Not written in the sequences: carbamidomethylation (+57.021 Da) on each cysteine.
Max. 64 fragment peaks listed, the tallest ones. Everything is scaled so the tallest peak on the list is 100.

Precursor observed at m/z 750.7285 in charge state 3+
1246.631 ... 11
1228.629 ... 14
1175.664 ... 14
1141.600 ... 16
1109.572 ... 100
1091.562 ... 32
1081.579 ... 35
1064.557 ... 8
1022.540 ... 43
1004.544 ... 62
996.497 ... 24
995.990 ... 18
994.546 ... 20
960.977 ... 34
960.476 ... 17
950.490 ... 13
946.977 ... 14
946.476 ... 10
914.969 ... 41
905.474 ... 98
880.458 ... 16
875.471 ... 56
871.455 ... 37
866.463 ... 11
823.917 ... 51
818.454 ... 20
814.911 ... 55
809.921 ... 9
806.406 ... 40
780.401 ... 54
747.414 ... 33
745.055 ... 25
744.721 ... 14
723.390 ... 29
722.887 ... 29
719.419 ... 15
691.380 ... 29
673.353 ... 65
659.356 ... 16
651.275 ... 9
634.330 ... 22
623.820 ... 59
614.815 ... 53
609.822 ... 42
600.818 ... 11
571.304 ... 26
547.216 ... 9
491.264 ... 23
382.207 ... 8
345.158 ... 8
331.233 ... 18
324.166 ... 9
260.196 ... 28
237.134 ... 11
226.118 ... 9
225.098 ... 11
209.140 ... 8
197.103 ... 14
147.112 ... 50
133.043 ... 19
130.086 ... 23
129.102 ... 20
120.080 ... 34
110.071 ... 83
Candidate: RTFATGIAGFSHVVDSICAIK
Match confidence: confident, 99%
Close rivals: none
Modified residues: only the fixed ones
Formula: C100H160N28O29S
Mass error: +0.4 ppm
Backbone bonds with an ion: 15 of 20
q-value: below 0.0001
Order not fixed by the main ion series: R1-G6
Identified fragments:
1246.631 ... 11 [b(12)]
1228.629 ... 14 [y(11)]
1175.664 ... 14 [n/a]
1141.600 ... 16 [y(10)]
1109.572 ... 100 [b(11)]
1091.562 ... 32 [b(11)-18]
1081.579 ... 35 [a(11)]
1064.557 ... 8 [n/a]
1022.540 ... 43 [b(10)]
1004.544 ... 62 [y(9)]
996.497 ... 24 [b(19)^2 13C]
995.990 ... 18 [b(19)^2]
994.546 ... 20 [a(10)]
960.977 ... 34 [b(18)^2 13C]
960.476 ... 17 [b(18)^2]
950.490 ... 13 [n/a]
946.977 ... 14 [n/a]
946.476 ... 10 [n/a]
914.969 ... 41 [y(18)-17^2]
905.474 ... 98 [y(8)]
880.458 ... 16 [b(17)^2]
875.471 ... 56 [b(9)]
871.455 ... 37 [b(17)-18^2]
866.463 ... 11 [n/a]
823.917 ... 51 [b(16)^2]
818.454 ... 20 [b(8)]
814.911 ... 55 [b(16)-18^2]
809.921 ... 9 [n/a]
806.406 ... 40 [y(7)]
780.401 ... 54 [b(15)^2]
747.414 ... 33 [b(7)]
745.055 ... 25 [precursor-17^3]
744.721 ... 14 [precursor-18^3]
723.390 ... 29 [b(14)^2 13C]
722.887 ... 29 [b(14)^2]
719.419 ... 15 [a(7)]
691.380 ... 29 [y(6)]
673.353 ... 65 [b(13)^2]
659.356 ... 16 [n/a]
651.275 ... 9 [n/a]
634.330 ... 22 [b(6)]
623.820 ... 59 [b(12)^2]
614.815 ... 53 [y(11)^2]
609.822 ... 42 [n/a]
600.818 ... 11 [n/a]
571.304 ... 26 [y(10)^2]
547.216 ... 9 [n/a]
491.264 ... 23 [y(4)]
382.207 ... 8 [n/a]
345.158 ... 8 [int ICA]
331.233 ... 18 [y(3)]
324.166 ... 9 [int SHV]
260.196 ... 28 [y(2)]
237.134 ... 11 [int HV]
226.118 ... 9 [n/a]
225.098 ... 11 [int SH]
209.140 ... 8 [int HV-28]
197.103 ... 14 [int SH-28]
147.112 ... 50 [y(1)]
133.043 ... 19 [imm. C(cam)]
130.086 ... 23 [y(1)-17]
129.102 ... 20 [y(1)-18]
120.080 ... 34 [imm. F]
110.071 ... 83 [imm. H]

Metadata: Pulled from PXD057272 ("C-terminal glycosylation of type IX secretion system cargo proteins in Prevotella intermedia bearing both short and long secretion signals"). Sample source (organism): Prevotella intermedia ATCC 25611 = DSM 20706. Recorded for this sample: strain: ATCC 25611; medium: brain-heart infusion and tryptic soy broth with hemin, vitamin K and cysteine; time: 24 h growth. Digested with trypsin. The mass spectrometer was Orbitrap Fusion Lumos.